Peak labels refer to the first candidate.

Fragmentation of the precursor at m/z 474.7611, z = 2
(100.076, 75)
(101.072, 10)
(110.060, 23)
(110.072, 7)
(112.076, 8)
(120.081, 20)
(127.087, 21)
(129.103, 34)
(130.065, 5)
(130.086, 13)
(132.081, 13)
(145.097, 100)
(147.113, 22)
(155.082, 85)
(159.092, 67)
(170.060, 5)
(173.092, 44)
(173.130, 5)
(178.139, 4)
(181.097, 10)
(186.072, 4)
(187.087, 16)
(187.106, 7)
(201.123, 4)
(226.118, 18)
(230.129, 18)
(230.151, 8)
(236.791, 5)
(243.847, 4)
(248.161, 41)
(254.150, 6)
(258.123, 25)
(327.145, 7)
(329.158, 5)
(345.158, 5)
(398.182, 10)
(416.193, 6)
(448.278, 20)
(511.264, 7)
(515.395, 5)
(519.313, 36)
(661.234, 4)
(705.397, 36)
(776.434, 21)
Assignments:
m/z 145.097: a2
m/z 155.082: b2-18
m/z 159.092: imm. W
m/z 173.092: b2
m/z 248.161: y2
m/z 519.313: y5
m/z 705.397: y6
m/z 129.103: y1-18
m/z 258.123: internal-AW
m/z 147.113: y1
m/z 776.434: y7
m/z 448.278: y4
m/z 226.118: b3-18
m/z 230.129: internal-AW-28
m/z 130.086: y1-17
m/z 230.151: y2-18
m/z 327.145: internal-WAS-18
m/z 416.193: internal-AWAS
m/z 173.130: internal-SI-28
m/z 345.158: internal-WAS
m/z 201.123: internal-SI
Top candidate: ATAWASITK [99%]
Modified residues: none
Chemical formula: C43H69N11O13
Precursor error: +0.0 ppm
Matched intensity: 69%
Cleavages seen: 6 of 8
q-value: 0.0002
Observed mass: 947.508 Da
Order not fixed by the main ion series: A1-T2, S6-I7

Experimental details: Sample origin: Cupriavidus necator H16. Sample details: strain: Re2058/pCB113 (derived from H16); material: promoter pull-down eluate from crude protein extract; medium: mineral salts medium with canola oil and urea; treatment: promoter DNA pull-down. The proteins underwent trypsin digestion. Acquired on Q Exactive HF. Fragment m/z values are singly charged equivalents where a charge could be assigned, and as recorded otherwise.